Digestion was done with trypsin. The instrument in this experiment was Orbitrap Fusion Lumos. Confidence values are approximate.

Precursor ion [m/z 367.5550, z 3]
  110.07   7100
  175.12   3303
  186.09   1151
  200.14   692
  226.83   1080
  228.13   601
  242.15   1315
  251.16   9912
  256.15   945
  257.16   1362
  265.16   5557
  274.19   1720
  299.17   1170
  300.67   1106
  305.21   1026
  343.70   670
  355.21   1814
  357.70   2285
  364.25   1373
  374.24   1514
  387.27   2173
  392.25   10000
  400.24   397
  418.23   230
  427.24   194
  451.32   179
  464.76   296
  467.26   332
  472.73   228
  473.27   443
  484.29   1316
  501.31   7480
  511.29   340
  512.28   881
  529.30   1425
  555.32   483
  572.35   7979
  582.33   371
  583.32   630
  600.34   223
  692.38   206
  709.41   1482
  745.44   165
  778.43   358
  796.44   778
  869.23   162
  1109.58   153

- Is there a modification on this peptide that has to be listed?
  Yes, the following: a TMTpro tag on the N-terminus.

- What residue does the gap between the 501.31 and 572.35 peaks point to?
  The separation is 71.04, consistent with alanine (A) at residue mass 71.04.

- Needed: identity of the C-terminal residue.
  Arginine, written R.

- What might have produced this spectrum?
  - (tmtpro)-SHANIVR 0.99

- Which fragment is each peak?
  392.25 is b1, 251.16 is y4(2+), 572.35 is y5, 501.31 is y4, 110.07 is imm H, 265.16 is b2(2+), 175.12 is y1, 357.70 is b4(2+), 387.27 is y3, 355.21 is y6(2+), 274.19 is y2, 709.41 is y6, 529.30 is b2, 364.25 is a1, 257.16 is y2-NH3, 484.29 is y4-NH3, 299.17 is internal-ANI, 186.09 is internal-AN, 300.67 is b3(2+), 305.21 is tag ion, 256.15 is b2-H2O(2+), 200.14 is internal-NI-CO, 228.13 is internal-NI, 555.32 is y5-NH3, 582.33 is b3-H2O, 511.29 is b2-H2O, 600.34 is b3, 692.38 is y6-NH3

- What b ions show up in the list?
  b1, b2, b3 and b4.

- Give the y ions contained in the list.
  y1, y2, y3, y4, y5 and y6.

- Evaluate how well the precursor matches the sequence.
  The error is +0.8 ppm relative to the theoretical m/z of 367.5547.

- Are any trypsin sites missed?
  Missed cleavages: none.